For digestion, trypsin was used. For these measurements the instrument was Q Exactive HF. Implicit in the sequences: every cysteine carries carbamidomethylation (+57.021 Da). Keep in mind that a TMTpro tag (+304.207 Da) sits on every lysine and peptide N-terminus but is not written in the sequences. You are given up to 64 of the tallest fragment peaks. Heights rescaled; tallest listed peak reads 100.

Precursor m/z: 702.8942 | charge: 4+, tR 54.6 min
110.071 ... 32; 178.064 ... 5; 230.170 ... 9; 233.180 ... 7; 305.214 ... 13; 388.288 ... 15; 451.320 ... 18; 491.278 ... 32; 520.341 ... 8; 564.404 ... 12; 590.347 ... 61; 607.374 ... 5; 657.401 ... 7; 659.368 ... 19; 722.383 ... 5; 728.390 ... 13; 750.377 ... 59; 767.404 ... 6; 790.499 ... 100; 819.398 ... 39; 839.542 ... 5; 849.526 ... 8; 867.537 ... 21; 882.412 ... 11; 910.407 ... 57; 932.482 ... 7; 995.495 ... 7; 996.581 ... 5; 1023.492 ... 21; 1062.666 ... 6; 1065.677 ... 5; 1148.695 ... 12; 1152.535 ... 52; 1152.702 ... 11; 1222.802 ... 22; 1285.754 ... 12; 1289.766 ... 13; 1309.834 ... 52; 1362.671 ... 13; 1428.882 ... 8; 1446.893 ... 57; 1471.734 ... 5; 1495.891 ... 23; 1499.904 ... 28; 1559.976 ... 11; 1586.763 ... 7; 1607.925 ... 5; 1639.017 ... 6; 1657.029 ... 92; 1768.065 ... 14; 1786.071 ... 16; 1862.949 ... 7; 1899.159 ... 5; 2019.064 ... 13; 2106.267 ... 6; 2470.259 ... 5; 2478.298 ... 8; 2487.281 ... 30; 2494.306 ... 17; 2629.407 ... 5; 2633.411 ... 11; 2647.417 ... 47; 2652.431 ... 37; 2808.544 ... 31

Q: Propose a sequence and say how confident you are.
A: GEVCCIEPLHSKPELK (99%)

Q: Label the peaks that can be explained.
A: y1 at 451.320, y2 at 564.404, y4 at 790.499, y5 at 1222.802, y6 at 1309.834, y7 at 1446.893, y8 at 1559.976, y9 at 1657.029, y10 at 1786.071, y11 at 1899.159, b2 at 491.278, b3 at 590.347, b4 at 750.377, b5 at 910.407, b6 at 1023.492, b7 at 1152.535, b9 at 1362.671, b11 at 1586.763, b12 at 2019.064, y7-H2O at 1428.882, y9-H2O at 1639.017, y10-H2O at 1768.065, a4 at 722.383, a5 at 882.412, a6 at 995.495, prec at 2808.544, internal SK at 520.341, internal HSK at 657.401, internal PLHSK at 867.537, immonium H at 110.071, intact tag at 305.214

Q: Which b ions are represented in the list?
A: b2, b3, b4, b5, b6, b7, b9, b11 and b12.

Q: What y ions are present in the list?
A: y1, y2, y4, y5, y6, y7, y8, y9, y10 and y11.